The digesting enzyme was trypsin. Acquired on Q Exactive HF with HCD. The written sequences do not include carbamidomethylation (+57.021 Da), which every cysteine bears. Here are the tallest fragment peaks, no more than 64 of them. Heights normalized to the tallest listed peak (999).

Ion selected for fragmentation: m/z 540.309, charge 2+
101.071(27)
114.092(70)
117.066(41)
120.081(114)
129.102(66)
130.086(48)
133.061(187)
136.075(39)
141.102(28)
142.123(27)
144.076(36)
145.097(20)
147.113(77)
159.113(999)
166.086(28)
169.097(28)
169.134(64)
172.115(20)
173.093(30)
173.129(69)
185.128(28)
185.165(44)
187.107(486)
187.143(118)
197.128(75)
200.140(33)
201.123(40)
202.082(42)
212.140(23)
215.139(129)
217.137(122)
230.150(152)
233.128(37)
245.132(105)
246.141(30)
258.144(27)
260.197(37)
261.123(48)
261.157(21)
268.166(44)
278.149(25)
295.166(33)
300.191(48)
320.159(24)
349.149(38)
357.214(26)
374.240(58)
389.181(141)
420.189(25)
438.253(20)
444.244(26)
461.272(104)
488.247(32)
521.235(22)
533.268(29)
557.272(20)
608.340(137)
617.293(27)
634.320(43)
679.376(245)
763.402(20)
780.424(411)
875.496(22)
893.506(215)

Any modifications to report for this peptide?
No modifications to list.

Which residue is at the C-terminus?
The residue is lysine (K).

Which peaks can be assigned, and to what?
- 120.081: imm(F)
- 129.102: y1-H2O
- 130.086: y1-NH3
- 145.097: int(TA-CO)
- 147.113: y1
- 159.113: a2
- 169.097: b2-H2O
- 173.093: int(TA)
- 187.107: b2
- 187.143: int(IT-CO)
- 197.128: int(IT-H2O)
- 202.082: int(SN)
- 215.139: int(IT)
- 260.197: y2
- 300.191: b3
- 320.159: int(TAF)
- 349.149: int(FSN)
- 357.214: y3-NH3
- 374.240: y3
- 420.189: int(AFSN)
- 438.253: y8-H2O++
- 444.244: y4-NH3
- 461.272: y4
- 608.340: y5
- 679.376: y6
- 763.402: y7-NH3
- 780.424: y7
- 875.496: y8-H2O
- 893.506: y8

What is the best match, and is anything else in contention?
SVITAFSNIK
Estimated confidence: near certain

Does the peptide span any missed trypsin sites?
Count: 0.

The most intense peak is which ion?
The peak at m/z 159.113 belongs to a2, i.e. the first 2 residues (SV), charge 1+, minus CO.